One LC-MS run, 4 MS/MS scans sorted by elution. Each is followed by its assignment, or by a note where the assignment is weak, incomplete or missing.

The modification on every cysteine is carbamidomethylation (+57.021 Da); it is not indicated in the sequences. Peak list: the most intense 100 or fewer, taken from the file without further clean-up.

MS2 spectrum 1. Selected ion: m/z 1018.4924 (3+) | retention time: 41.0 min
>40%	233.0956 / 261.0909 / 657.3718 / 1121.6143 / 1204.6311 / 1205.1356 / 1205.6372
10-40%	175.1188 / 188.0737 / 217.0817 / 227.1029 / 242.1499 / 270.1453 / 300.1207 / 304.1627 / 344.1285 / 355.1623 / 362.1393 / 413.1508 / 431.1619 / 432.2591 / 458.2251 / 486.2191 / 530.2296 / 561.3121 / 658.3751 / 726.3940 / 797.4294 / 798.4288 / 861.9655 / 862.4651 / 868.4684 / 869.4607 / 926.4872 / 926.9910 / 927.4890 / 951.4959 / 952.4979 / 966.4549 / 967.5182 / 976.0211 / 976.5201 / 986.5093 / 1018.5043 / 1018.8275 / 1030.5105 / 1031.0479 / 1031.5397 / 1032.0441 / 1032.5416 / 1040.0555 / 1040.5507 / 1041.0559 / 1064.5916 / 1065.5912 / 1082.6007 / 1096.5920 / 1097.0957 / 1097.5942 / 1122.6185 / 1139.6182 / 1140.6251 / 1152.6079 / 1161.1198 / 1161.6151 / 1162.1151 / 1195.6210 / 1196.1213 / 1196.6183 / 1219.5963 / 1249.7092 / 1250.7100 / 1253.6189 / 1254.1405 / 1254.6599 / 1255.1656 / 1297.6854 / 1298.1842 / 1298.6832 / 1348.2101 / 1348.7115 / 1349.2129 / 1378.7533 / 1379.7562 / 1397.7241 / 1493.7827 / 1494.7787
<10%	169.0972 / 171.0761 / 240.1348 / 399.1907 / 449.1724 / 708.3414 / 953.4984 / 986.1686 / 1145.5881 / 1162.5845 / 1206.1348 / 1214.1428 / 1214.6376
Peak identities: none made
Best candidate: unassigned

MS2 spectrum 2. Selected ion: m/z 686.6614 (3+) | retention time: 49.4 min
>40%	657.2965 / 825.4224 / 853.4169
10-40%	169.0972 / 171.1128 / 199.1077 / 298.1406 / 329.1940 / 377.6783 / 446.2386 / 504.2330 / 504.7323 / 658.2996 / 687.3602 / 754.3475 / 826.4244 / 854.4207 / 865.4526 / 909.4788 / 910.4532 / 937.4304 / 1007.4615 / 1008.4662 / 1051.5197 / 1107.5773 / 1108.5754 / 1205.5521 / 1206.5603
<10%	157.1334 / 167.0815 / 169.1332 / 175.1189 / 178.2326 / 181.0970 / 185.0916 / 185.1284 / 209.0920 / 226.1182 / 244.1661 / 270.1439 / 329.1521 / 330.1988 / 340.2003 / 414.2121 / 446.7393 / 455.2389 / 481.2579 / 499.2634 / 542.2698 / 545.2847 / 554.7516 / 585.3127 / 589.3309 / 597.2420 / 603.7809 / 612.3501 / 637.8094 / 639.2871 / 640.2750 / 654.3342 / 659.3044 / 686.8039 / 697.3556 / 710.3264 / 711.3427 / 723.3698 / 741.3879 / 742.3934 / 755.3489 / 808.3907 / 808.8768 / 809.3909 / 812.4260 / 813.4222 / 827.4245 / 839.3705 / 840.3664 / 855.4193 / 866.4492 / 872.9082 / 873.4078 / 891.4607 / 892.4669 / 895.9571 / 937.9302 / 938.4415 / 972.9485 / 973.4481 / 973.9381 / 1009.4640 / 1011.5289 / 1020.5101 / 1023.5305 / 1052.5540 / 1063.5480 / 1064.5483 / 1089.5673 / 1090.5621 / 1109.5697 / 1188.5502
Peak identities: 175.1189: y1 +R, 329.1940: y3 +PG, 597.2420: y5 +TS(ph), 710.3264: y6 +L, 839.3705: y7 +E, 1007.4615: y9 +PA, 504.2330: y9(2+), 554.7516: y10(2+) +T, 1205.5521: y11 +P, 414.2121: b4, 542.2698: b5 +Q, 657.2965: b6 +D, 329.1521: b6(2+), 754.3475: b7 +P, 377.6783: b7(2+), 853.4169: b8 +V, 1051.5197: b10 +PT, 499.2634: y5-H3PO4, 612.3501: y6-H3PO4, 741.3879: y7-H3PO4, 812.4260: y8-H3PO4, 909.4788: y9-H3PO4, 455.2389: y9-H3PO4(2+), 1107.5773: y11-H3PO4, 639.2871: b6-H2O, 640.2750: b6-NH3, 825.4224: a8, 1023.5305: a10, 169.0972: int PA, 171.1128: int PT-CO, 181.0970: int PT-H2O, 199.1077: int PT, 270.1439: int TPA, 298.1406: int PAE, 330.1988: y3 13C, 504.7323: y9(2+) 13C, 658.2996: b6 13C, 659.3044: b6 13C2, 742.3934: y7-H3PO4 13C, 755.3489: b7 13C, 813.4222: y8-H3PO4 13C, 826.4244: a8 13C, 827.4245: a8 13C2, 840.3664: y7 13C, 854.4207: b8 13C, 855.4193: b8 13C2, 1008.4662: y9 13C, 1009.4640: y9 13C2, 1108.5754: y11-H3PO4 13C, 1109.5697: y11-H3PO4 13C2, 1206.5603: y11 13C
Best candidate: RAGEQDPVPTPAELTS(ph)PGR
How sure: 90%
Competing matches: RAGEQDPVPTPAELT(ph)SPGR, 10%
Same sequence; the site is what is uncertain.
Modifications: phosphorylation on S16
Share of listed intensity explained: 70%

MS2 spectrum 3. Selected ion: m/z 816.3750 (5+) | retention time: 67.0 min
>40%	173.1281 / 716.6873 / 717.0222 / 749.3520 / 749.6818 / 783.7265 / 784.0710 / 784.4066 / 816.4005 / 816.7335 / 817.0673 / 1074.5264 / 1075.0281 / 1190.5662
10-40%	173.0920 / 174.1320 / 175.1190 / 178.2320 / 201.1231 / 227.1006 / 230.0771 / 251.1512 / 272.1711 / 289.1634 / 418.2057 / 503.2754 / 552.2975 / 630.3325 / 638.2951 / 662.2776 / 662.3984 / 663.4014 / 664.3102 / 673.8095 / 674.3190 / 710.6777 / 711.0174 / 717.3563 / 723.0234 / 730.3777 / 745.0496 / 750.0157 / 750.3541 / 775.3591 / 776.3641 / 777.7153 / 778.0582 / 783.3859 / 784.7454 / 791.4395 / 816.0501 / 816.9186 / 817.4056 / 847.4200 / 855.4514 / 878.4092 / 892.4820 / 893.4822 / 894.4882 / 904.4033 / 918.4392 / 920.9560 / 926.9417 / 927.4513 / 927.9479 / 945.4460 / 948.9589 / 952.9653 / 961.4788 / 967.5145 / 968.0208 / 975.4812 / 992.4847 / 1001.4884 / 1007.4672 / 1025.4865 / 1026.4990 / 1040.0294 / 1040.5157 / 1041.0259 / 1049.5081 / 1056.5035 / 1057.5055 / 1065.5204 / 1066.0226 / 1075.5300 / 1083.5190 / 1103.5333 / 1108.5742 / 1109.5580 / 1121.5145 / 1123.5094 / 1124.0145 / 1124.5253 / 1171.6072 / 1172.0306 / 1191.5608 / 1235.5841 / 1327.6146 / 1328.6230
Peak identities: 175.1190: y1 +R, 289.1634: y2 +N, 418.2057: y3 +E, 662.2776: y5 +ED, 775.3591: y6 +L, 975.4812: y8 +SL, 1103.5333: y9 +Q, 1190.5662: y10 +S, 1327.6146: y11 +H, 664.3102: y11(2+), 878.4092: y14(2+) +WEI, 926.9417: y15(2+) +P, 1056.5035: y17(2+) +VC, 1235.5841: y20(2+) +KTE, 173.0920: b2 +AT, 918.4392: y15-NH3(2+), 750.3541: int PWEIHS, 776.3641: y6 13C, 927.4513: y15(2+) 13C, 927.9479: y15(2+) 13C2, 1191.5608: y10 13C, 1328.6230: y11 13C
Best candidate: ATEGLY(ph)QANHKSIDKTEVCPWEIHSQSLLEDENR
How sure: 45%
Competing matches: ATEGLYQANHKS(ph)IDKTEVCPWEIHSQSLLEDENR, 35%; ATEGLYQANHKSIDKT(ph)EVCPWEIHSQSLLEDENR, 5%
Same sequence; the site is what is uncertain.

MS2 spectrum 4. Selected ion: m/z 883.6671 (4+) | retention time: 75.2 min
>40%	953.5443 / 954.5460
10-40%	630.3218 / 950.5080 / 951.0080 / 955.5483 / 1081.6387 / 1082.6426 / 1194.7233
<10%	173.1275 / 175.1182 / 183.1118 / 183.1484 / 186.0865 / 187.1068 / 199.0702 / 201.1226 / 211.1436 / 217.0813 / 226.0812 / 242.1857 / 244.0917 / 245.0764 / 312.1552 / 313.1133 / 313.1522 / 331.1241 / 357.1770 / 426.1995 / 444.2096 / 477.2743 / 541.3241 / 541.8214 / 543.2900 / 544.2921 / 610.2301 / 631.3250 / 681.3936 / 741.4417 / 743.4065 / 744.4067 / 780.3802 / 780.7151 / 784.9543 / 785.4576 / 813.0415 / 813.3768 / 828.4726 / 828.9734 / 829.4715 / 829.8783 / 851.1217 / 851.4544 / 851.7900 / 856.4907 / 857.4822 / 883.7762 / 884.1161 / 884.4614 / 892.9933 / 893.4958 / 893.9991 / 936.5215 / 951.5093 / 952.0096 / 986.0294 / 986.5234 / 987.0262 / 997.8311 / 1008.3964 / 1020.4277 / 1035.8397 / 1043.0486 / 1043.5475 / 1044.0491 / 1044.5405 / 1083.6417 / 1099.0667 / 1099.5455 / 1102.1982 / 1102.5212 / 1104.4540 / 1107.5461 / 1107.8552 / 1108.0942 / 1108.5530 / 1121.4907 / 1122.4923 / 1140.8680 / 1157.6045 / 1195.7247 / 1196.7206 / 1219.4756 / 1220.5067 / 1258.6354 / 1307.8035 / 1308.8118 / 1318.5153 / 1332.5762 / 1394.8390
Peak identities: 175.1182: y1 +R, 543.2900: y5, 630.3218: y6 +S, 743.4065: y7 +I, 856.4907: y8 +L, 953.5443: y9 +P, 477.2743: y9(2+), 1081.6387: y10 +K, 541.3241: y10(2+), 1194.7233: y11 +L, 1307.8035: y12 +I, 1394.8390: y13 +S, 741.4417: y14(2+) +S, 784.9543: y15(2+) +S, 828.4726: y16(2+) +S, 892.9933: y17(2+) +E, 950.5080: y18(2+) +D, 986.0294: y19(2+) +A, 1043.0486: y20(2+) +N, 201.1226: b2 +IS, 444.2096: b4 +EN, 610.2301: b10(2+), 1318.5153: b11 +V, 936.5215: y9-NH3, 183.1118: b2-H2O, 312.1552: b3-H2O, 426.1995: b4-H2O, 1020.4277: b19-H3PO4(2+), 173.1275: a2, 183.1484: int PL-CO, 186.0865: int NA, 199.0702: int SE-H2O, 211.1436: int PL, 217.0813: int SE, 226.0812: int EN-H2O, 242.1857: int LK, 244.0917: int EN, 245.0764: int DE, 313.1133: int SEN-H2O, 331.1241: int SEN, 541.8214: y10(2+) 13C, 544.2921: y5 13C, 631.3250: y6 13C, 744.4067: y7 13C, 785.4576: y15(2+) 13C, 828.9734: y16(2+) 13C, 829.4715: y16(2+) 13C2, 893.4958: y17(2+) 13C, 893.9991: y17(2+) 13C2, 951.0080: y18(2+) 13C, 951.5093: y18(2+) 13C2, 952.0096: y18(2+) 13C3, 954.5460: y9 13C, 955.5483: y9 13C2, 986.5234: y19(2+) 13C, 987.0262: y19(2+) 13C2, 1043.5475: y20(2+) 13C, 1044.0491: y20(2+) 13C2, 1082.6426: y10 13C, 1083.6417: y10 13C2, 1195.7247: y11 13C, 1196.7206: y11 13C2, 1308.8118: y12 13C
Best candidate: ISENYSDKS(ph)DVENADESSSSILKPLISPAAER
How sure: 50%
Competing matches: ISENYS(ph)DKSDVENADESSSSILKPLISPAAER, 45%
Same sequence; the site is what is uncertain.

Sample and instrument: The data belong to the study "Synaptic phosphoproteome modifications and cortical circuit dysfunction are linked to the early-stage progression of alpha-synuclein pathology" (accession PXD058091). Species of origin: Mus musculus. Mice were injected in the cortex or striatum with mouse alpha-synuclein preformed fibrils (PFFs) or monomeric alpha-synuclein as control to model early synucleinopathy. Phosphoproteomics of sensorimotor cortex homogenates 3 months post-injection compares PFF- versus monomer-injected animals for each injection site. The sample: strain: C57; material: sensorimotor cortex homogenate; treatment: alpha-synuclein preformed fibrils; time: 3 months post-injection; extract: phosphopeptide enrichment (PolyMAC). Digestion was done with trypsin. Spectra from Orbitrap Fusion Lumos, fragmentation method HCD.